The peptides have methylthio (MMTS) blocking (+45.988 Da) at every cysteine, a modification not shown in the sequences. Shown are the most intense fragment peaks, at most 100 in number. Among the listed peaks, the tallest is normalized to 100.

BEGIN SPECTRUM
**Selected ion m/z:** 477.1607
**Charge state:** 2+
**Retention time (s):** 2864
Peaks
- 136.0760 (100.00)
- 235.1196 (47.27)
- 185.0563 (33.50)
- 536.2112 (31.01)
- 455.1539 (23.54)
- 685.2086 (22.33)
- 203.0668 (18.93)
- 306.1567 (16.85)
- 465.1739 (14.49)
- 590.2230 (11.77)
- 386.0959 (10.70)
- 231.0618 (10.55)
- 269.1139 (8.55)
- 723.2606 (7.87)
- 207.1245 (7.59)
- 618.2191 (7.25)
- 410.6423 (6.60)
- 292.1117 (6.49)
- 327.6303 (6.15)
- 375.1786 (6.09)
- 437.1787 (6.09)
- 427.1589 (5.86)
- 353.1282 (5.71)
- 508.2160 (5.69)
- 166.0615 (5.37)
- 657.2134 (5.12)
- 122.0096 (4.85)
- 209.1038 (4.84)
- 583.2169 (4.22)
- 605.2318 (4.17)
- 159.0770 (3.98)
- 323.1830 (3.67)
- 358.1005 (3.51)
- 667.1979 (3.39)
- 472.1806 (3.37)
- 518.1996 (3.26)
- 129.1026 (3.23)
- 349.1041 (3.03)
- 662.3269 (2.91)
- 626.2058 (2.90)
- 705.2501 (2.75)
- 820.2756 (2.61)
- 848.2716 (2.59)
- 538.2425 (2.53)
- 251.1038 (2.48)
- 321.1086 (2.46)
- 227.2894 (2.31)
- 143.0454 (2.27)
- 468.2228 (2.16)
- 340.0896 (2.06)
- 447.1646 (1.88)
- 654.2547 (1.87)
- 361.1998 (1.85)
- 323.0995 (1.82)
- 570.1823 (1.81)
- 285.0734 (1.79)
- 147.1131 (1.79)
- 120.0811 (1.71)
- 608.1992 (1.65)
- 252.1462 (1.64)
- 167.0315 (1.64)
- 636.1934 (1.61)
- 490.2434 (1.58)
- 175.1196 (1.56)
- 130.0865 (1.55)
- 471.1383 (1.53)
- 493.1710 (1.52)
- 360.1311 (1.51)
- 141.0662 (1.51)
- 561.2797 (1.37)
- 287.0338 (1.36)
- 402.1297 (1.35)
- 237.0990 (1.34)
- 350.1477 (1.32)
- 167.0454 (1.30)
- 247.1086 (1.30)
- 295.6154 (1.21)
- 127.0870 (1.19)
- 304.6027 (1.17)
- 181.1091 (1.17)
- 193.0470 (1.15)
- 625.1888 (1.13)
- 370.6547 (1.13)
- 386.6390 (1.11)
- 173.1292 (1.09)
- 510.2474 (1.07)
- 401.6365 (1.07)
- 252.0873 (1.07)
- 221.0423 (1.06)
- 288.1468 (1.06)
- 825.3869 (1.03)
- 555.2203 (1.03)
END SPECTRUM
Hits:
1. DDPHACYS, secure, 99%
PTMs: only the fixed ones
Calculated monoisotopic mass: 952.3055 Da
Precursor mass error: +1.4 ppm
Intensity explained: 68%
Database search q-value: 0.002
Protein: Albumin (ALB, P02769)
Residues: 387-394
Protein's organism: Bos taurus
Precursor neutral mass: 952.307 Da
Termini: one end was not made by the enzyme
Labelled peaks: immonium Y at 136.0760, HA-28 internal at 181.1091, AC-28 internal at 193.0470, a2 at 203.0668, PH-28 internal at 207.1245, HA internal at 209.1038, AC internal at 221.0423, b2 at 231.0618, PH internal at 235.1196, y2-18 at 251.1038, y2 at 269.1139, y5-18^2 at 304.6027, PHA internal at 306.1567, DPH internal at 350.1477, y6-18^2 at 353.1282, HAC internal at 358.1005, y7-18^2 at 410.6423, a4 at 437.1787, b4-18 at 447.1646, PHAC internal at 455.1539, b4 at 465.1739, y4-18 at 471.1383, a5 at 508.2160, b5-18 at 518.1996, b5 at 536.2112, y5-18 at 608.1992, PHACY internal at 618.2191, y5 at 626.2058, a6 at 657.2134, b6-18 at 667.1979, b6 at 685.2086, y6-18 at 705.2501, y6 at 723.2606, y7-18 at 820.2756, b7 at 848.2716

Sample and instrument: Species: Arabidopsis thaliana. Recorded for this sample: strain: Col-0; material: seedlings, 7-day-old; extract: streptavidin pull-down of biotinylated proteins, on-bead trypsin digest. Digestion protease: trypsin. MS2 spectra: HCD, acquired on Orbitrap Exploris 480.